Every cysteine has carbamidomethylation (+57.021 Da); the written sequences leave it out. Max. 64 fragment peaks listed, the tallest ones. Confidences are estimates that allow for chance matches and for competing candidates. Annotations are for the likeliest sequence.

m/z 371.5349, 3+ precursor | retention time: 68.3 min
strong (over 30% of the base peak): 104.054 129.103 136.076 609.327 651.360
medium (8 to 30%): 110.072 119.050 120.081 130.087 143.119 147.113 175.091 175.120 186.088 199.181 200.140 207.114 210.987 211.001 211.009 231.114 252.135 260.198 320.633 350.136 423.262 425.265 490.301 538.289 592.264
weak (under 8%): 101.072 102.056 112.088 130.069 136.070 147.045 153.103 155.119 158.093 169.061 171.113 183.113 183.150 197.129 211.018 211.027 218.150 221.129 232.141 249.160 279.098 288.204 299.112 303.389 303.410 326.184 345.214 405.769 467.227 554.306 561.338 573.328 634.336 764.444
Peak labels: {"y(1) +R": 175.120, "y(2) +I": 288.204, "y(3) +H": 425.265, "y(4) +E": 554.306, "y(5) +P": 651.360, "y(5)++": 326.184, "y(6) +L": 764.444, "y(1)-NH3": 158.093, "y(5)-NH3": 634.336, "a(2)": 207.114, "Imm-E": 102.056, "Imm-H": 110.072, "Imm-R-NH3": 112.088, "Imm-Y": 136.076}
Ranked matches:
#1 YANLPEHIR - near certain, 99%
Modifications: none | Calculated mass: 1111.5774 Da | Matched intensity: 33% | Bond coverage: 6 of 8 | Source protein: dihydrolipoyllysine-residue acetyltransferase (Dlat, Q9VM14) | Location: 74-82 | Species: Drosophila melanogaster | Measured neutral mass: 1111.583 Da | Order not fixed by the main ion series: Y1-N3

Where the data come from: Sample origin: Drosophila melanogaster. The study maps mitochondrial protein methylation in Drosophila larvae using stable isotope labelling of amino acids in flies (methyl-SILAF) on holidic food. These runs appear to test whether folate species contribute methyl groups to proteins: larvae were fed heavy-labelled serine and total lysates were compared with a background run. Digestion of the proteins employed trypsin. Ion dissociation was performed by HCD.